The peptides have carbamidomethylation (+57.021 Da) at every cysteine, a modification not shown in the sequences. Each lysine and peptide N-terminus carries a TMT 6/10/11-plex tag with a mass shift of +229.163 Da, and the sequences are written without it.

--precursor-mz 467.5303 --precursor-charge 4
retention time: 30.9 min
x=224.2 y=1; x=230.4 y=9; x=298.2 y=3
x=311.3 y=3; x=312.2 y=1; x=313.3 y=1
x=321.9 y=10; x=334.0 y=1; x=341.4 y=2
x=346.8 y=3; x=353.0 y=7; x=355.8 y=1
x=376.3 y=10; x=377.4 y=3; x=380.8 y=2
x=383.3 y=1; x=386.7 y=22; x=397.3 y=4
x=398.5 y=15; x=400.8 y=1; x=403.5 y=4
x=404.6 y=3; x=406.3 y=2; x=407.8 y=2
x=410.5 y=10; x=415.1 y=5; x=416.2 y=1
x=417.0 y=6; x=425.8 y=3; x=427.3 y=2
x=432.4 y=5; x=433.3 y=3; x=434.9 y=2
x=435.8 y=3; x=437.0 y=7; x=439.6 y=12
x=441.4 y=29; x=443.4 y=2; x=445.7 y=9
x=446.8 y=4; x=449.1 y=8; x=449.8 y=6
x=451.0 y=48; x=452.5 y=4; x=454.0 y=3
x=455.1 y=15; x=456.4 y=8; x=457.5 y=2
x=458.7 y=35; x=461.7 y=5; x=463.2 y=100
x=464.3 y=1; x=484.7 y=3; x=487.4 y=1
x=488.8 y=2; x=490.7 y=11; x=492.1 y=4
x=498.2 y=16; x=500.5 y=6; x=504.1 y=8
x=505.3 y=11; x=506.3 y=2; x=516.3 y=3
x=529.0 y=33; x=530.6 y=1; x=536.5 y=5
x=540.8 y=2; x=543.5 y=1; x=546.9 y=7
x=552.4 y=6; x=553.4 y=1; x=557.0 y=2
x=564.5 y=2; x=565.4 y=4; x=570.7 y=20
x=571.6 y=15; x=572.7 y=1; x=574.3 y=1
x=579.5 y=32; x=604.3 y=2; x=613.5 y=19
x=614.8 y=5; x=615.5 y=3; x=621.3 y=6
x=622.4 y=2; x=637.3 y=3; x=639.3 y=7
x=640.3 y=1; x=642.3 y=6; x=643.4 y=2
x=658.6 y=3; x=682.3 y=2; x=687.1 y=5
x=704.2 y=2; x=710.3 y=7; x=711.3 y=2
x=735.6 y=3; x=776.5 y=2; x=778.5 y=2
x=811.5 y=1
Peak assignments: y3²⁺ (321.9), y1 (376.3), y1 isotope (377.4), y6³⁺ (386.7), y7³⁺ (410.5), y8³⁺ (439.6), b10³⁺ (455.1), y9³⁺ (458.7), prec-H2O⁴⁺ (463.2), y10³⁺ (490.7), b11³⁺ (498.2), y2 (505.3), y2 isotope (506.3), y5²⁺ (529.0), b4 (552.4), b4 isotope (553.4), y6²⁺ (579.5), b9²⁺ (613.5), b5 (639.3), b5 isotope (640.3), y3 (642.3), y3 isotope (643.4), b6 (710.3), b6 isotope (711.3)
Sequences that fit:
#1 PAPGSATGKHEK [99%]
PTMs: only the fixed ones
Chemical formula: C74[13C]12H142N19[15N]3O23
Calculated monoisotopic mass: 1866.0932 Da
Protein: Ankyrin-2 (Ank2, Q8C8R3)
Location: 1909-1920
Organism: Mus musculus
Precursor neutral mass: 1866.092 Da

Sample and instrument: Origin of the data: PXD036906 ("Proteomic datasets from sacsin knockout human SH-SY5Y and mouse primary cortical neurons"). Source organism: Mus musculus. Proteins were digested with trypsin. MS/MS fragmentation: CID. Fragment tolerance: 0.5 m/z.